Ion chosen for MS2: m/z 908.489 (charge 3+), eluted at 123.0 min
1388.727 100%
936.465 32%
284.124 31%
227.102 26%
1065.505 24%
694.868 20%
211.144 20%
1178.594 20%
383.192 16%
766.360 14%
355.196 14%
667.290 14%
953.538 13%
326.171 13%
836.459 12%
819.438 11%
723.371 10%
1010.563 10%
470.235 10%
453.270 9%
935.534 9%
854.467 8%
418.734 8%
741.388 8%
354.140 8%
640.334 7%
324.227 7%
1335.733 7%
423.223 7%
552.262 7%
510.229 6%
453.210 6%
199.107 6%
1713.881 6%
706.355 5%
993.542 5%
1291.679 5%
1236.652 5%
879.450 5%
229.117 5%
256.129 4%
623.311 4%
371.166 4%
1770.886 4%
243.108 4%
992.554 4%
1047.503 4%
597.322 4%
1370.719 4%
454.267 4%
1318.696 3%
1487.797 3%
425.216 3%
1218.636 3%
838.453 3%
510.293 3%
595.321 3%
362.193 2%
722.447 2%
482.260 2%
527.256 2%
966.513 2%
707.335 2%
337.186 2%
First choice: QNQVGLTIVGPEVPLIEGLVDEFEK
Probability correct: 99%
PTMs: none | Molecular formula: C123H199N29O40 | Calculated monoisotopic mass: 2722.4429 Da | Intensity explained: 88% | Bond coverage: 20 of 24 | From protein: Phosphoribosylamine--glycine ligase (purD, P12039) | Residues: 60-84 | Measured neutral mass: 2722.445 Da | Order taken from the database: Q1-N2, P11-E12, F23-K25
Fragment matches:
* 199.107 = PE-CO internal
* 211.144 = PL internal
* 227.102 = PE internal
* 229.117 = EV internal
* 243.108 = b2
* 284.124 = GPE internal
* 324.227 = PLI internal
* 326.171 = PEV internal
* 354.140 = b3-NH3
* 371.166 = b3
* 383.192 = VGPE internal
* 423.223 = y3
* 453.210 = b4-NH3
* 453.270 = PLIE internal
* 470.235 = b4
* 510.229 = b5-NH3
* 510.293 = PLIEG internal
* 527.256 = b5
* 552.262 = y4
* 623.311 = b6-NH3
* 640.334 = b6
* 667.290 = y5
* 694.868 = y12(2+)
* 723.371 = b7-H2O
* 741.388 = b7
* 766.360 = y6
* 836.459 = b8-H2O
* 854.467 = b8
* 879.450 = y7
* 935.534 = b9-H2O
* 936.465 = y8
* 953.538 = b9
* 992.554 = b10-H2O
* 993.542 = b10-NH3
* 1010.563 = b10
* 1047.503 = y9-H2O
* 1065.505 = y9
* 1178.594 = y10
* 1218.636 = b12-H2O
* 1236.652 = b12
* 1291.679 = y11
* 1318.696 = b13-NH3
* 1335.733 = b13
* 1370.719 = y12-H2O
* 1388.727 = y12
* 1487.797 = y13
* 1713.881 = y15

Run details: Species listed for the study: Escherichia coli and Bacillus subtilis subsp. subtilis 6051-HGW. Recorded for this sample: strain: ATCC 6051; material: cells; medium: Bacillus minimal medium with glucose; treatment: glucose-2-13C labeling; dose: 0% 13C2 glucose (natural abundance). Proteolysis: trypsin. For these measurements the instrument was Q Exactive Plus and fragmentation was done by HCD.